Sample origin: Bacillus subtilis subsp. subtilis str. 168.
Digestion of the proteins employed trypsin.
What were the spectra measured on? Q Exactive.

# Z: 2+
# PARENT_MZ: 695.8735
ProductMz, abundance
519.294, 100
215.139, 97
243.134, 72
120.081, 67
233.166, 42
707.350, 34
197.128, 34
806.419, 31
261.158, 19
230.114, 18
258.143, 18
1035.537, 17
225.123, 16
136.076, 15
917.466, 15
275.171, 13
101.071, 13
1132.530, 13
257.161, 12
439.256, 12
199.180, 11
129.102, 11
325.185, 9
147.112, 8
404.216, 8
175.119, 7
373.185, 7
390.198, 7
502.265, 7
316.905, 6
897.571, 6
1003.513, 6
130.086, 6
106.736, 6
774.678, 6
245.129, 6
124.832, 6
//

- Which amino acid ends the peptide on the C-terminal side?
  It is lysine (K).

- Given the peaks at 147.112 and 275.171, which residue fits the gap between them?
  The observed gap, 128.059, agrees with the residue mass of glutamine (Q), 128.059.

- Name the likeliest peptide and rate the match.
  ELLTQVGMPFQK (99%)

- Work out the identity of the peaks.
  101.07 is Imm-Q; 120.08 is Imm-F; 129.10 is y1-H2O+; 130.09 is y1-NH3+; 147.11 is y1+; 215.14 is a2+; 225.12 is b2-H2O+; 230.11 is internal TQ; 243.13 is b2+; 245.13 is internal PF; 257.16 is y2-H2O+; 258.14 is y2-NH3+; 275.17 is y2+; 373.19 is internal PFQ; 439.26 is b4-H2O+; 502.27 is y4-NH3+; 519.29 is y4+; 707.35 is y6+; 806.42 is y7+; 917.47 is y8-NH3+; 1035.54 is y9+